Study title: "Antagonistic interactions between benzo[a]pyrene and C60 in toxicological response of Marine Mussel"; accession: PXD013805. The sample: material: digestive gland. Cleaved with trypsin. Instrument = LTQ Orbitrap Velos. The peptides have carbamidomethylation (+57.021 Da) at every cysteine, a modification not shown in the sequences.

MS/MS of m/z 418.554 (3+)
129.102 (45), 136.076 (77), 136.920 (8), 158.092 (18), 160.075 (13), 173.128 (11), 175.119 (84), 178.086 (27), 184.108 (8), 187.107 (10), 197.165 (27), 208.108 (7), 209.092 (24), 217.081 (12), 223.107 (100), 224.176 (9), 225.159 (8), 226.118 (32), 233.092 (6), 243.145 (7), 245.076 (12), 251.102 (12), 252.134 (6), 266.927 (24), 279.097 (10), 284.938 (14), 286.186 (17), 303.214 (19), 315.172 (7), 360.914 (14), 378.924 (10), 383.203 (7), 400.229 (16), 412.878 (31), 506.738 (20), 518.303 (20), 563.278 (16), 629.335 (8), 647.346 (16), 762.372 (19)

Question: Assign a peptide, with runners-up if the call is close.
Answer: KLSYDETNKR - 99%

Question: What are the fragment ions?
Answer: 175.12 y(1) +R; 303.21 y(2) +K; 518.30 y(4) +TN; 647.35 y(5) +E; 762.37 y(6) +D; 506.74 y(8)++ +SY; 563.28 y(9)++ +L; 158.09 y(1)-NH3; 286.19 y(2)-NH3; 400.23 y(3)-NH3; 629.34 y(5)-H2O; 315.17 y(5)-H2O++; 224.18 b(2)-H2O; 225.16 b(2)-NH3; 412.88 p-NH3+++; 217.08 DE-CO internal; 223.11 SY-CO internal; 233.09 SY-H2O internal; 243.15 NK internal; 245.08 DE internal; 251.10 SY internal; 279.10 YD internal; 136.08 Imm-Y

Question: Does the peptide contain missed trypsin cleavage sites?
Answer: 2, C-terminal to K1 and K9.

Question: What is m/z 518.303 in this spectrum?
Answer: mz=518.303; ion=y(4); description=the last 4 residues (TNKR), charge 1+

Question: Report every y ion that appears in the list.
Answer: y1, y2, y4, y5, y6, y8 and y9.

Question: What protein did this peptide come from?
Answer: Mammalian ependymin-related protein 1 (MGAL_10B084585, A0A8B6DZK4), residues 46 to 55.